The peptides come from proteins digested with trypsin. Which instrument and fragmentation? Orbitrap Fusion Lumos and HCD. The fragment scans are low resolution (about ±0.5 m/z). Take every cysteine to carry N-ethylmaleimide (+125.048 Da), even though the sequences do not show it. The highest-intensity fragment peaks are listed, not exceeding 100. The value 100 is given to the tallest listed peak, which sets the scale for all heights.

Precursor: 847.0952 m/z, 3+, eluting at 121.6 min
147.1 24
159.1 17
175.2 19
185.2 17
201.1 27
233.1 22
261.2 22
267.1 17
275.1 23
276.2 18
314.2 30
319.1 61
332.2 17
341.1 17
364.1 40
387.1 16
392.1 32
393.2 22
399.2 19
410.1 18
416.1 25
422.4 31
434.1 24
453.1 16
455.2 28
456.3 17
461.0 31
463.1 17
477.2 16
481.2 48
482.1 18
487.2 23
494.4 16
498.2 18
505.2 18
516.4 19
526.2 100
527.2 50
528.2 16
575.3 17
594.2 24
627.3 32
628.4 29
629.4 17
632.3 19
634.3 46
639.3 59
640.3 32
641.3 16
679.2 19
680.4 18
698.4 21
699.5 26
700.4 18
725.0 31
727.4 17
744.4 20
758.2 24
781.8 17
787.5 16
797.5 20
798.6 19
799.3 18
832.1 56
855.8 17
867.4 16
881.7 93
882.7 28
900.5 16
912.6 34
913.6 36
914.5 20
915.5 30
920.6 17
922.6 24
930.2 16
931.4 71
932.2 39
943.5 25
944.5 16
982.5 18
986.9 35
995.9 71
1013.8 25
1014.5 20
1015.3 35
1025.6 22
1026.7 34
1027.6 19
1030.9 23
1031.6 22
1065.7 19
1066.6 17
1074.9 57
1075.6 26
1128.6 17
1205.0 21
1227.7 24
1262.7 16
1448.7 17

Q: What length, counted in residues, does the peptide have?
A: 21 amino acid residues.

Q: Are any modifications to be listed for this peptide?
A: No.

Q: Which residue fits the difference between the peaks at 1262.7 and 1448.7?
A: The match is tryptophan (W): gap 186.0, residue mass 186.1.

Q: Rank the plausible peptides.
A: CYSAEVVTLWYRPPDVLFGAK [99%]

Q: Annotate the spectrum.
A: 147.1 y1; 275.1 y3; 422.4 y4; 634.3 y6; 943.5 y9; 1262.7 y11; 632.3 y11++; 1448.7 y12; 725.0 y12++; 781.8 y13++; 832.1 y14++; 881.7 y15++; 931.4 y16++; 995.9 y17++; 1074.9 y19++; 392.1 b2; 679.2 b5; 639.3 b10++; 364.1 a2; 201.1 a1 or y2-NH3; 159.1 Imm-W; 944.5 y9 isotope